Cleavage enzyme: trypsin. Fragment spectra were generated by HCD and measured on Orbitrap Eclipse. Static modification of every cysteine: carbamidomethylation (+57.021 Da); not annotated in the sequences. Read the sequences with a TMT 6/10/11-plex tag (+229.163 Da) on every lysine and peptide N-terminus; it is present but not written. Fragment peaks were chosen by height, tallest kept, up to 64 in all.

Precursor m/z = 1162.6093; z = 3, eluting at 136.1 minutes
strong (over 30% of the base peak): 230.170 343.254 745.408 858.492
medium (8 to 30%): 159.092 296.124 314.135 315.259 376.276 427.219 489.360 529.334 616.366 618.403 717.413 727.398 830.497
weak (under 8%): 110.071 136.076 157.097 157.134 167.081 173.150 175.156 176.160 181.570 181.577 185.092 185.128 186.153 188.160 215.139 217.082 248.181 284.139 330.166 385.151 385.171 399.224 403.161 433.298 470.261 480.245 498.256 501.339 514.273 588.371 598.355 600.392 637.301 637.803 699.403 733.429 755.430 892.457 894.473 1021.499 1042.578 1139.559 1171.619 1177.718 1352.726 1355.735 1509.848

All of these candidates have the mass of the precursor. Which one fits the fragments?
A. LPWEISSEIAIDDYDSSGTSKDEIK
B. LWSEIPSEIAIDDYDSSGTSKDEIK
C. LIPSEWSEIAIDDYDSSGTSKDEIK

LWSEIPSEIAIDDYDSSGTSKDEIK, listed as B. Count of matched b and y ions: 12 for A, 16 for B and 12 for C.

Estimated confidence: almost certain
Fragment annotation: 376.28 [y1 +K], 489.36 [y2 +I], 618.40 [y3 +E], 733.43 [y4 +D], 1177.72 [y6 +SK], 1509.85 [y10], 755.43 [y10++], 894.47 [y12++ +YD], 343.25 [b1 +L], 529.33 [b2 +W], 616.37 [b3 +S], 745.41 [b4 +E], 858.49 [b5 +I], 1042.58 [b7 +PS], 1171.62 [b8 +E], 1355.74 [b10 +IA], 600.39 [y3-H2O], 598.36 [b3-H2O], 727.40 [b4-H2O], 315.26 [a1], 501.34 [a2], 588.37 [a3], 717.41 [a4], 830.50 [a5], 157.10 [internal PS-CO], 157.13 [internal IA-CO], 167.08 [internal PS-H2O], 185.09 [internal PS], 185.13 [internal IA], 217.08 [internal SE], 296.12 [internal PSE-H2O], 314.14 [internal PSE], 330.17 [internal SEI], 385.15 [internal WSE-H2O], 403.16 [internal WSE], 427.22 [internal SEIP], 498.26 [internal PSEIA], 136.08 [immonium Y], 159.09 [immonium W], 230.17 [whole tag]